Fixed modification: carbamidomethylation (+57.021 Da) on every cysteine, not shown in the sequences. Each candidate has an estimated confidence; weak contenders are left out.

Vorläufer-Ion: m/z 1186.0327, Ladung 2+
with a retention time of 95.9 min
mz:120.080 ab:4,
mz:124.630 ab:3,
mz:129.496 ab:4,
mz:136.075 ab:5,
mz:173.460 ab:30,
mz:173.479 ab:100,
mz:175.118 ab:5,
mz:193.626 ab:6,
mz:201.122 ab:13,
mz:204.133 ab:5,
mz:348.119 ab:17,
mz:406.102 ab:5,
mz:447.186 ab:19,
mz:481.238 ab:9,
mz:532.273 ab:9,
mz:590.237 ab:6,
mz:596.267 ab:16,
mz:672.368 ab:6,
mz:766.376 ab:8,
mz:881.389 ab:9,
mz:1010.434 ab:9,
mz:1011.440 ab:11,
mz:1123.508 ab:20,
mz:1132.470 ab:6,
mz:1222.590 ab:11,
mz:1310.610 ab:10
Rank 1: VTMDIEEDESVIEDAVDNYGK
Probability: 99%
Could also be: none close
Modifications: none | Elemental formula: C99H155N23O42S | Monoisotopic mass: 2370.0421 Da | Precursor error: +3.7 ppm | Intensity explained: 44% | Bond coverage: 10 of 20 | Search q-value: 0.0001 | Source protein: N-acetylneuraminate-9-phosphate synthase (ROHU_026139, A0A498MGP0) | Species: Labeo rohita | Residues whose order the peaks leave open: V1-T2, M3-D4, I5-S10, A15-V16, N18-Y19, G20-K21
Fragment matches: 204.133 y2, 481.238 y4, 596.267 y5, 766.376 y7, 881.389 y8, 1010.434 y9, 1123.508 y10, 1222.590 y11, 201.122 b2, 447.186 b4, 1011.440 y18-H2O²⁺, 348.119 int. TMD, 136.075 immonium Y

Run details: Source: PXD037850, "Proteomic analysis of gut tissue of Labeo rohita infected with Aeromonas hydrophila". Sample species: Labeo rohita. Conditions of this sample: material: intestine tissue; treatment: vehicle (PBS injection); time: 48 hours post infection. The protease here was trypsin. The measurements used Orbitrap Fusion as the mass spectrometer and HCD for fragmentation.